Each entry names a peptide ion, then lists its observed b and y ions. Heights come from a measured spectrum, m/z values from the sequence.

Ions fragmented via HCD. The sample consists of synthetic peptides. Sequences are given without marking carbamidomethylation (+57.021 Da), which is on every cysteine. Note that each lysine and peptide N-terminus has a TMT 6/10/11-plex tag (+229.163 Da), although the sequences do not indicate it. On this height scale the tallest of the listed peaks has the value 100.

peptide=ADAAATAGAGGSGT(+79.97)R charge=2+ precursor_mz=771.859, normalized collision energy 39
<pre>
175.119 / 57 [y1]
301.207 / 27 [b1]
407.166 / 8 [y9++]
416.234 / 100 [b2]
487.271 / 36 [b3]
558.308 / 39 [b4]
629.346 / 36 [b5]
730.393 / 30 [b6]
801.430 / 17 [b7]
858.452 / 24 [b8]
929.489 / 17 [b9]
986.510 / 16 [b10]
1043.532 / 7 [b11]
</pre>

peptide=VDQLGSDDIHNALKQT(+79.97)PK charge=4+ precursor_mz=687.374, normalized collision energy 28
<pre>
329.239 / 4 [b1]
376.276 / 16 [y1]
444.266 / 9 [b2]
473.328 / 100 [y2]
525.632 / 37 [y9+++]
563.327 / 44 [y10+++]
570.333 / 10 [y5++]
572.324 / 14 [b3]
601.669 / 11 [y11+++]
626.875 / 14 [y6++]
640.011 / 4 [y12+++]
655.333 / 40 [b10++]
655.698 / 21 [b14+++]
662.394 / 34 [y7++]
669.022 / 3 [y13+++]
685.408 / 12 [b4]
698.385 / 18 [b15+++]
712.354 / 25 [b11++]
719.415 / 40 [y8++]
742.430 / 6 [b5]
747.873 / 16 [b12++]
758.723 / 4 [b16+++]
787.945 / 15 [y9++]
804.415 / 5 [b13++]
944.489 / 7 [b7]
983.044 / 3 [b14++]
1059.516 / 45 [b8]
1172.600 / 19 [b9]
</pre>

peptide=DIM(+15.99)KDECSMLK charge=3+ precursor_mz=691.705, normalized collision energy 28
<pre>
345.197 / 52 [b1]
376.276 / 48 [y1]
458.281 / 20 [b2]
481.791 / 8 [b4++]
489.360 / 36 [y2]
539.304 / 100 [b5++]
603.826 / 44 [b6++]
605.317 / 4 [b3]
620.400 / 16 [y3]
683.841 / 28 [b7++]
707.432 / 24 [y4]
727.357 / 20 [b8++]
734.899 / 16 [y8++]
792.877 / 24 [b9++]
808.417 / 12 [y9++]
849.419 / 20 [b10++]
864.959 / 20 [y10++]
867.463 / 24 [y5]
996.506 / 40 [y6]
1111.532 / 8 [y7]
</pre>

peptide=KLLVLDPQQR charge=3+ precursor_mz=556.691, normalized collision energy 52
<pre>
175.119 / 35 [y1]
294.218 / 35 [b1++]
303.178 / 9 [y2]
350.760 / 38 [b2++]
407.302 / 40 [b3++]
431.236 / 4 [y3]
456.836 / 13 [b4++]
513.378 / 2 [b5++]
528.289 / 100 [y4]
570.891 / 8 [b6++]
587.428 / 11 [b1]
700.512 / 5 [b2]
813.596 / 3 [b3]
912.665 / 1 [b4]
</pre>

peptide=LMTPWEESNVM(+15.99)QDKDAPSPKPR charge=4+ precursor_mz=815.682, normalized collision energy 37
<pre>
175.119 / 6 [y1]
272.172 / 6 [y2]
343.254 / 18 [b1]
363.745 / 4 [y4++]
407.261 / 1 [y5++]
455.787 / 9 [y6++]
474.295 / 19 [b2]
485.301 / 11 [y9+++]
491.306 / 100 [y7++]
548.819 / 1 [y8++]
566.330 / 2 [y11+++]
575.342 / 50 [b3]
615.342 / 1 [y12+++]
648.364 / 2 [y13+++]
686.379 / 2 [y14+++]
715.389 / 2 [y15+++]
726.482 / 5 [y4]
727.448 / 18 [y9++]
784.962 / 5 [y10++]
801.418 / 2 [y17+++]
813.514 / 2 [y5]
848.991 / 8 [y11++]
858.474 / 20 [b5]
863.444 / 2 [y18+++]
895.795 / 2 [y19+++]
910.567 / 12 [y6]
922.509 / 3 [y12++]
929.478 / 1 [y20+++]
972.043 / 1 [y13++]
981.604 / 19 [y7]
987.517 / 11 [b6]
1072.580 / 3 [y15++]
1116.560 / 6 [b7]
1137.102 / 2 [y16++]
1140.058 / 5 [b15++]
1175.577 / 1 [b16++]
1201.623 / 1 [y17++]
1203.592 / 2 [b8]
1317.635 / 3 [b9]
1416.703 / 2 [b10]
</pre>

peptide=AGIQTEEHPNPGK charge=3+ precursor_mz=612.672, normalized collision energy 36
<pre>
265.679 / 12 [y3++]
301.207 / 2 [b1]
322.700 / 2 [y4++]
358.229 / 1 [b2]
371.226 / 9 [y5++]
376.276 / 9 [y1]
433.297 / 10 [y2]
439.756 / 5 [y6++]
471.313 / 12 [b3]
530.350 / 100 [y3]
548.285 / 30 [b8++]
596.812 / 4 [b9++]
599.371 / 16 [b4]
644.393 / 16 [y4]
653.833 / 15 [b10++]
700.419 / 10 [b5]
741.446 / 60 [y5]
829.462 / 26 [b6]
958.504 / 67 [b7]
1095.563 / 19 [b8]
</pre>

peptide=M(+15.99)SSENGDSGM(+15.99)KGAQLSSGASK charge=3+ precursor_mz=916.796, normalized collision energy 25
<pre>
765.430 / 17 [y6]
891.993 / 100 [y14++]
966.404 / 50 [b7]
992.479 / 17 [b15++]
</pre>

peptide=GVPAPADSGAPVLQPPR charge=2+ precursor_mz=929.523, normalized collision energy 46
<pre>
175.119 / 14 [y1]
272.172 / 4 [y2]
287.192 / 100 [b1]
369.224 / 21 [y3]
386.260 / 41 [b2]
483.313 / 4 [b3]
497.283 / 5 [y4]
554.350 / 18 [b4]
610.367 / 4 [y5]
722.440 / 1 [b6]
806.488 / 7 [y7]
837.467 / 3 [b7]
877.525 / 2 [y8]
934.547 / 3 [y9]
981.520 / 2 [b9]
1021.579 / 14 [y10]
1052.557 / 3 [b10]
1136.606 / 2 [y11]
1207.643 / 1 [y12]
1304.696 / 3 [y13]
1472.786 / 2 [y15]
</pre>

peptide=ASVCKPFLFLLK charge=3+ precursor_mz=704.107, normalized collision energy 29
<pre>
301.207 / 12 [b1]
376.276 / 30 [y1]
487.308 / 5 [b3]
489.360 / 30 [y2]
502.802 / 88 [b5++]
551.328 / 5 [b6++]
602.444 / 27 [y3]
624.862 / 47 [b7++]
647.338 / 5 [b4]
681.404 / 100 [b8++]
732.491 / 5 [y8++]
749.512 / 52 [y4]
754.939 / 57 [b9++]
811.481 / 54 [b10++]
812.507 / 22 [y9++]
862.041 / 6 [y10++]
862.596 / 17 [y5]
868.023 / 39 [b11++]
905.557 / 24 [y11++]
1106.718 / 30 [y7]
</pre>